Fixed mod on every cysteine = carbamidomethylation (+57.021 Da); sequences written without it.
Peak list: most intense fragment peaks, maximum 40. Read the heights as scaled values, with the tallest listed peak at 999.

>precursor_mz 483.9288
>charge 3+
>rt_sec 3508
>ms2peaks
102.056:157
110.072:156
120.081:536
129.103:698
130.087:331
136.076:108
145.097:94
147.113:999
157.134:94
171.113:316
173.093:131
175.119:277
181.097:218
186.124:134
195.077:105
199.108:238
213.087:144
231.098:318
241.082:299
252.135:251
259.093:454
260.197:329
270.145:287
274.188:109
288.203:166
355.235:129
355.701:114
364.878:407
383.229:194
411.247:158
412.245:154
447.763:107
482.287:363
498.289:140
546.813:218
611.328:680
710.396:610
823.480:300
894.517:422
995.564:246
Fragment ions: 175.119 [y1], 274.188 [y2], 411.247 [y3], 482.287 [y4], 611.328 [y5], 710.396 [y6], 355.701 [y6++], 823.480 [y7], 412.245 [y7++], 894.517 [y8], 447.763 [y8++], 995.564 [y9], 498.289 [y9++], 546.813 [y10++], 364.878 [y10+++], 259.093 [b2], 241.082 [b2-H2O], 102.056 [a1], 231.098 [a2], 145.097 [internal TA-CO], 171.113 [internal PT-CO], 173.093 [internal TA], 181.097 [internal PT-H2O], 199.108 [internal PT], 252.135 [internal PTA-H2O], 270.145 [internal PTA], 383.229 [internal PTAL], 110.072 [H immonium]
Peptide call: EEVPTALVEAHVR (99%)
Elemental formula: C63H104N18O21
Calculated monoisotopic mass: 1448.7623 Da
Explained intensity: 66%
Backbone bonds with an ion: 11 of 12
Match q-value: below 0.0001
Organism: Homo sapiens
Order not fixed by the main ion series: none

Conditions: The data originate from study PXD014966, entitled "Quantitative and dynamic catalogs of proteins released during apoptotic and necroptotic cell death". The origin of the sample is Homo sapiens. Enzyme: trypsin. Fragmentation by HCD.